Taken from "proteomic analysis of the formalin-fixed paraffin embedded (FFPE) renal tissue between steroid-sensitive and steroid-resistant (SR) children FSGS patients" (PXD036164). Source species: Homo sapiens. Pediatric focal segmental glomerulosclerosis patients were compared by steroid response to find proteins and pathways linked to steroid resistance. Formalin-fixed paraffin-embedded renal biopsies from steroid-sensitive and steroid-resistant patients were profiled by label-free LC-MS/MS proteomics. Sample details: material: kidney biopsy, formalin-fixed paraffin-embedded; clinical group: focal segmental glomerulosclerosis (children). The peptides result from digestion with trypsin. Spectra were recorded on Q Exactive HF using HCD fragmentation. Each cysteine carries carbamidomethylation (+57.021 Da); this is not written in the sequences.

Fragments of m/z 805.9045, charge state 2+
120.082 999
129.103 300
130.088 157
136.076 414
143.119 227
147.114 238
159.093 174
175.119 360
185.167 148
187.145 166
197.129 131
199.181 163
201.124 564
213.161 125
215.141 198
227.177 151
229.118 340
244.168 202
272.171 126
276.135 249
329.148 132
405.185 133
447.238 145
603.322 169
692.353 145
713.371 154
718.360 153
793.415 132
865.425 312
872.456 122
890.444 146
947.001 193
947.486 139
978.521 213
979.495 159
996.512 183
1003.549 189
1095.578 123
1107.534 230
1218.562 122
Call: DIFQEIFDK[Formyl]HYK - 90%
PTMs: formylation on K9
Calculated monoisotopic mass: 1609.7777 Da
Error: +10.4 ppm
Intensity explained: 53%
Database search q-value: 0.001
Source protein: Isocitrate dehydrogenase [NADP], mitochondrial (IDH2, P48735)
Position in protein: 264-275
Peak identities:
120.082 999 Imm-F
129.103 300 y1-H2O
130.088 157 y1-NH3
136.076 414 Imm-Y
143.119 227 ?
147.114 238 y1
159.093 174 ?
175.119 360 ?
185.167 148 ?
187.145 166 ?
197.129 131 ?
199.181 163 ?
201.124 564 a2
213.161 125 ?
215.141 198 ?
227.177 151 ?
229.118 340 b2
244.168 202 ?
272.171 126 ?
276.135 249 FQ internal
329.148 132 ?
405.185 133 ?
447.238 145 y3
603.322 169 y4
692.353 145 ?
713.371 154 ?
718.360 153 y5
793.415 132 ?
865.425 312 y6
872.456 122 ?
890.444 146 ?
947.001 193 ?
947.486 139 ?
978.521 213 y7
979.495 159 ?
996.512 183 ?
1003.549 189 ?
1095.578 123 ?
1107.534 230 y8
1218.562 122 y9-NH3